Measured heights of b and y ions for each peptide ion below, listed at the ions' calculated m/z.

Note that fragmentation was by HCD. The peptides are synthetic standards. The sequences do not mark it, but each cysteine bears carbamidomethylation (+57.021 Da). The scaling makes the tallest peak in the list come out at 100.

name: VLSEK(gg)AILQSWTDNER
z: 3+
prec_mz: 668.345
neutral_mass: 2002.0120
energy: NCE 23
ions:
  175.119: 5  # y(1)
  213.160: 33  # b(2)
  300.192: 3  # b(3)
  410.683: 7  # y(6)++
  418.204: 4  # y(3)
  428.250: 4  # b(7)++
  454.199: 4  # y(7)++
  484.792: 6  # b(8)++
  518.228: 9  # y(8)++
  533.231: 12  # y(4)
  548.822: 8  # b(9)++
  574.770: 7  # y(9)++
  592.338: 6  # b(10)++
  634.279: 39  # y(5)
  671.372: 6  # b(5)
  685.377: 5  # b(11)++
  742.409: 6  # b(6)
  787.900: 13  # y(12)++
  820.358: 20  # y(6)
  852.421: 8  # y(13)++
  855.493: 20  # b(7)
  895.937: 100  # y(14)++
  907.390: 45  # y(7)
  952.479: 14  # y(15)++
  968.578: 12  # b(8)
  1035.449: 14  # y(8)
  1148.533: 6  # y(9)
  1183.668: 6  # b(10)

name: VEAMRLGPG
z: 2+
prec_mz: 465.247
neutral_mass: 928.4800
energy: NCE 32
ions:
  173.092: 11  # y(2)
  229.118: 22  # b(2)
  230.114: 4  # y(3)
  300.155: 3  # b(3)
  343.198: 2  # y(4)
  499.299: 6  # y(5)
  587.297: 3  # b(5)
  630.339: 15  # y(6)
  701.376: 100  # y(7)
  757.403: 4  # b(7)
  830.419: 43  # y(8)

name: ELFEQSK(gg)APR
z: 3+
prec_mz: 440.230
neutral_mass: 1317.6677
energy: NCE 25
ions:
  136.589: 2  # y(2)++
  172.108: 1  # y(3)++
  175.119: 9  # y(1)
  243.134: 11  # b(2)
  272.172: 68  # y(2)
  293.177: 28  # y(4)++
  336.693: 53  # y(5)++
  343.209: 100  # y(3)
  390.202: 3  # b(3)
  400.722: 25  # y(6)++
  465.244: 28  # y(7)++
  519.245: 2  # b(4)
  538.778: 77  # y(8)++
  585.347: 16  # y(4)
  595.320: 4  # y(9)++
  672.379: 37  # y(5)
  734.336: 3  # b(6)
  800.437: 23  # y(6)
  929.480: 3  # y(7)

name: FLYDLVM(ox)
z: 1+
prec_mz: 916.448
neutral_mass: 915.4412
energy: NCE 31
ions:
  166.053: 69  # y(1)
  261.160: 86  # b(2)
  265.122: 69  # y(2)
  378.206: 19  # y(3)
  424.223: 12  # b(3)
  493.233: 10  # y(4)
  539.250: 100  # b(4)
  652.334: 20  # b(5)

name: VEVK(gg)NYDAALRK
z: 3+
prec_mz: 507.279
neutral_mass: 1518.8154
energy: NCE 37
ions:
  147.113: 7  # y(1)
  229.118: 73  # b(2)
  244.171: 6  # y(4)++
  279.690: 11  # y(5)++
  303.214: 14  # y(2)
  328.187: 3  # b(3)
  337.203: 2  # y(6)++
  416.298: 27  # y(3)
  418.735: 3  # y(7)++
  424.219: 1  # b(6)++
  475.756: 11  # y(8)++
  487.335: 51  # y(4)
  558.372: 100  # y(5)
  570.325: 3  # b(4)
  596.825: 13  # y(9)++
  646.359: 5  # y(10)++
  673.399: 65  # y(6)
  684.367: 3  # b(5)
  710.881: 2  # y(11)++
  836.462: 36  # y(7)
  847.431: 2  # b(6)
  950.505: 55  # y(8)
  962.458: 5  # b(7)
  1192.643: 5  # y(9)

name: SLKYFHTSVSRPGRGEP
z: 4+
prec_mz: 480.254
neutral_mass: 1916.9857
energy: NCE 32
ions:
  116.071: 1  # y(1)
  201.123: 21  # b(2)
  306.659: 1  # y(6)++
  329.218: 2  # b(3)
  381.535: 2  # y(11)+++
  384.709: 7  # y(7)++
  388.708: 18  # b(6)++
  427.222: 30  # y(12)+++
  428.225: 19  # y(8)++
  439.232: 13  # b(7)++
  458.236: 11  # y(4)
  476.244: 70  # y(13)+++
  477.759: 28  # y(9)++
  482.748: 3  # b(8)++
  492.282: 3  # b(4)
  515.257: 3  # y(5)
  521.275: 67  # y(10)++
  530.599: 32  # y(14)+++
  532.282: 1  # b(9)++
  558.634: 3  # b(15)+++
  571.799: 93  # y(11)++
  573.297: 100  # y(15)+++
  610.992: 3  # y(16)+++
  612.310: 4  # y(6)
  639.350: 5  # b(5)
  640.329: 25  # y(12)++
  713.863: 21  # y(13)++
  776.409: 3  # b(6)
  795.395: 15  # y(14)++

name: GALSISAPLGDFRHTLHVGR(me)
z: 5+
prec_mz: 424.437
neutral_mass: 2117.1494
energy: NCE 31
ions:
  129.066: 10  # b(2)
  189.135: 11  # y(1)
  241.645: 30  # y(4)++
  242.150: 13  # b(3)
  246.156: 10  # y(2)
  329.182: 9  # b(4)
  345.224: 25  # y(3)
  379.553: 33  # y(9)+++
  436.902: 17  # y(11)+++
  474.597: 28  # y(12)+++
  474.921: 19  # b(14)+++
  482.283: 25  # y(4)
  506.948: 48  # y(13)+++
  568.825: 95  # y(9)++
  595.367: 5  # y(5)
  626.339: 5  # y(10)++
  654.850: 100  # y(11)++
  696.415: 4  # y(6)
  711.392: 67  # y(12)++
  759.918: 26  # y(13)++
  833.474: 9  # y(7)
  838.953: 12  # y(15)++

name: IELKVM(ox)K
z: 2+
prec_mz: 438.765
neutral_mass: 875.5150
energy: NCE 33
ions:
  147.113: 100  # y(1)
  243.134: 52  # b(2)
  294.148: 19  # y(2)
  382.223: 13  # y(6)++
  393.217: 31  # y(3)
  521.312: 26  # y(4)
  634.396: 56  # y(5)
  763.438: 21  # y(6)

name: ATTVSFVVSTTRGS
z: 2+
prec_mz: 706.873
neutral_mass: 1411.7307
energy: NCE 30
ions:
  173.092: 10  # b(2)
  274.140: 13  # b(3)
  319.172: 3  # y(3)
  373.208: 4  # b(4)
  420.220: 5  # y(4)
  460.240: 4  # b(5)
  521.268: 7  # y(5)
  607.309: 3  # b(6)
  608.300: 30  # y(6)
  706.377: 21  # b(7)
  707.368: 100  # y(7)
  805.445: 1  # b(8)
  806.437: 36  # y(8)
  953.505: 25  # y(9)
  1040.537: 56  # y(10)
  1139.605: 8  # y(11)
  1240.653: 9  # y(12)